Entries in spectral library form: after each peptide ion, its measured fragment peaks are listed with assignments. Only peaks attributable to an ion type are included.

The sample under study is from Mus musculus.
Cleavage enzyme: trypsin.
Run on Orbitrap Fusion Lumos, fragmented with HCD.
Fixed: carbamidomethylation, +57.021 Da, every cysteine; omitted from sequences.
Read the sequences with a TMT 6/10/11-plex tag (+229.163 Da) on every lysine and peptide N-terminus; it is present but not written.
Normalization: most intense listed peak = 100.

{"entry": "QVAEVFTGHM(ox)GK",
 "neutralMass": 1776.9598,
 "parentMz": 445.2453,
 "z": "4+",
 "mz": [120.08, 230.17, 278.12, 296.14, 327.20, 330.23, 355.71, 358.23, 359.20, 376.28, 387.71, 406.24, 429.30, 433.30, 438.23, 457.30, 479.77, 500.34, 511.77, 516.33, 528.33, 580.33, 629.38, 653.39, 657.38, 710.41, 728.45, 756.45, 811.46],
 "intensity": [37, 36, 7, 12, 29, 18, 14, 100, 17, 16, 10, 17, 16, 64, 10, 81, 18, 5, 9, 94, 58, 24, 15, 6, 72, 12, 11, 11, 8],
 "label": ["imm. F", "intact tag", "internal-TGH-H2O", "internal-TGH", "y4-CH4SO^2", "a1", "y5-CH4SO^2", "b1", "y4^2", "y1", "y5^2", "y6-CH4SO^2", "a2", "y2", "y6^2", "b2", "y7-CH4SO^2", "a3", "y7^2", "y3-CH4SO", "b3", "y3", "a4", "y4-CH4SO", "b4", "y5-CH4SO", "a5", "b5", "y6-CH4SO"]}
Posterior probability: 99%